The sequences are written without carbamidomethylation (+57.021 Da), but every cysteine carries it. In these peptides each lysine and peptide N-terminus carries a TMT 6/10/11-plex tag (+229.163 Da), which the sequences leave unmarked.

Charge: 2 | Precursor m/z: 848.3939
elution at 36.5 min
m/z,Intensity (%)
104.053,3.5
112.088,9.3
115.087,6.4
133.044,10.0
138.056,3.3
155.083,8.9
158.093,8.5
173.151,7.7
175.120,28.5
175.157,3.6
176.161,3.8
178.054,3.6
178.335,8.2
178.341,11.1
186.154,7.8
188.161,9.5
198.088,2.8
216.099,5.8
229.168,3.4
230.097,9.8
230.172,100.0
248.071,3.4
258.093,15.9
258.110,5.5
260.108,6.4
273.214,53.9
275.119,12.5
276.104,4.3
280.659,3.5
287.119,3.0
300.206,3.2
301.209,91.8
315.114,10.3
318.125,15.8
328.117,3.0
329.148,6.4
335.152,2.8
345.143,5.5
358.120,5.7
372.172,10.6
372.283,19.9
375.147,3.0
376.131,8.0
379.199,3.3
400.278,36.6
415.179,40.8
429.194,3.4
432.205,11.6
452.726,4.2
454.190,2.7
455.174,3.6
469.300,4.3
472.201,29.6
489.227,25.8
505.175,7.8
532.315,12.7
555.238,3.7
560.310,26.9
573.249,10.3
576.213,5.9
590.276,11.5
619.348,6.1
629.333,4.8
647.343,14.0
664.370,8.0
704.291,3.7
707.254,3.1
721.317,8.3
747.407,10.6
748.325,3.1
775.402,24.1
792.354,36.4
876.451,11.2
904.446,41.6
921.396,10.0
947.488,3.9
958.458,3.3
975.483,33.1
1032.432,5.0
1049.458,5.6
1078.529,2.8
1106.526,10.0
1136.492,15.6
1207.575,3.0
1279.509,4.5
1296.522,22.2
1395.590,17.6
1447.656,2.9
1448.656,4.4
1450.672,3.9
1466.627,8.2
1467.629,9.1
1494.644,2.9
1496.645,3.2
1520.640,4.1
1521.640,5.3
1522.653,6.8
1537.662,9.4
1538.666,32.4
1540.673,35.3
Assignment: AVCSQEAMTGPCR
Match confidence: very strong
PTMs: only the fixed ones | Chemical formula: C64[13C]4H115N20[15N]O23S3 | Calculated monoisotopic mass: 1694.7741 Da | Bond coverage: 12 of 12 | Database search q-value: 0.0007 | Precursor neutral mass: 1694.773 Da | Residues whose order the peaks leave open: none
Peak assignments: 175.120 [y1 +R], 335.152 [y2 +C], 432.205 [y3 +P], 489.227 [y4 +G], 590.276 [y5 +T], 721.317 [y6 +M], 792.354 [y7 +A], 921.396 [y8 +E], 1049.458 [y9 +Q], 1136.492 [y10 +S], 1296.522 [y11 +C], 1395.590 [y12 +V], 301.209 [b1 +A], 400.278 [b2 +V], 560.310 [b3 +C], 647.343 [b4 +S], 775.402 [b5 +Q], 904.446 [b6 +E], 975.483 [b7 +A], 1106.526 [b8 +M], 1207.575 [b9 +T], 158.093 [y1-NH3], 318.125 [y2-NH3], 415.179 [y3-NH3], 472.201 [y4-NH3], 573.249 [y5-NH3], 704.291 [y6-NH3], 1032.432 [y9-NH3], 629.333 [b4-H2O], 958.458 [b7-NH3], 273.214 [a1], 372.283 [a2], 532.315 [a3], 619.348 [a4], 747.407 [a5], 876.451 [a6], 947.488 [a7], 1078.529 [a8], 155.083 [int GP], 198.088 [int SQ-H2O], 216.099 [int SQ], 230.097 [int PC-CO], 248.071 [int CS], 258.093 [int PC], 258.110 [int QE], 260.108 [int VC], 315.114 [int GPC], 329.148 [int QEA], 345.143 [int SQE], 358.120 [int CSQ-H2O], 376.131 [int CSQ], 505.175 [int CSQE], 104.053 [imm. M], 112.088 [imm. R-NH3], 133.044 [imm. C(cam)], 230.172 [cleaved tag]

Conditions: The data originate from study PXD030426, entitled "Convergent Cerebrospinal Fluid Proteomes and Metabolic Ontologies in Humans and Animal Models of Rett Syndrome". Organisms in this study: Homo sapiens and Rattus norvegicus. Proteolytic enzyme: trypsin. Acquired on Orbitrap Fusion Lumos with HCD.